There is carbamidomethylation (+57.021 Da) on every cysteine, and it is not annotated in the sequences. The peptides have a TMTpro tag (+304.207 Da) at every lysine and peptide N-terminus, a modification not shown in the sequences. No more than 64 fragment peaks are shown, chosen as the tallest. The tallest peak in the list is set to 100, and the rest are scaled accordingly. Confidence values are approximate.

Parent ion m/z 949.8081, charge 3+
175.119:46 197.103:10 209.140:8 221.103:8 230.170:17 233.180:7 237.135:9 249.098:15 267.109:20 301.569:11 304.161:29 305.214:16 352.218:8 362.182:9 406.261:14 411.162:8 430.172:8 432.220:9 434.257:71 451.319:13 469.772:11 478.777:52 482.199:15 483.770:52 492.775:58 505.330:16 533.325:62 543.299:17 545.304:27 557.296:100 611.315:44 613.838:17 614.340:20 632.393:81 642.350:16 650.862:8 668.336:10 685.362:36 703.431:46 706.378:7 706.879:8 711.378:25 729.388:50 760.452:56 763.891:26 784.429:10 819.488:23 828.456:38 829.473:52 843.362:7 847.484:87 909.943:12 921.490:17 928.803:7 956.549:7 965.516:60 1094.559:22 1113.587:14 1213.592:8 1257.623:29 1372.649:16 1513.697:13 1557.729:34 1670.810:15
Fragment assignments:
* 175.119 = y1 +R
* 304.161 = y2 +E
* 432.220 = y3 +Q
* 545.304 = y4 +L
* 434.257 = b1 +E
* 533.325 = b2 +V
* 632.393 = b3 +V
* 703.431 = b4 +A
* 760.452 = b5 +G
* 847.484 = b6 +S
* 492.775 = b7 2+ +H
* 1113.587 = b8 +E
* 557.296 = b8 2+
* 613.838 = b9 2+ +L
* 642.350 = b10 2+ +G
* 706.378 = b11 2+ +Q
* 763.891 = b12 2+ +D
* 909.943 = b14 2+ +YE
* 729.388 = y6-CH4SO
* 828.456 = y7-CH4SO
* 965.516 = y8-CH4SO
* 1094.559 = y9-CH4SO
* 1257.623 = y10-CH4SO
* 1372.649 = y11-CH4SO
* 1557.729 = y13-CH4SO
* 1670.810 = y14-CH4SO
* 829.473 = b6-H2O
* 483.770 = b7-H2O 2+
* 406.261 = a1
* 505.330 = a2
* 819.488 = a6
* 209.140 = internal HV-CO
* 237.135 = internal HV
* 249.098 = internal HE-H2O
* 267.109 = internal HE
* 411.162 = internal GSHE
* 430.172 = internal YEH
* 305.214 = cleaved tag
* 614.340 = b9 2+ isotope
* 706.879 = b11 2+ isotope
Peptide: EVVAGSHELGQDYEHVTM(ox)LQER (confidence 90%)
Mods: oxidation on M18
Mass error: +6.8 ppm
Explained intensity: 78%
Source protein: Spectrin beta chain (Sptbn1, A6JQC5)
Position in protein: 1718-1739
Precursor neutral mass: 2846.402 Da

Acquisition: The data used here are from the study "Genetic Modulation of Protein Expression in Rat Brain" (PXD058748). The sample derives from Rattus norvegicus. Sample conditions: material: whole brain. The peptides come from proteins digested with trypsin. Acquired on Orbitrap Fusion with HCD.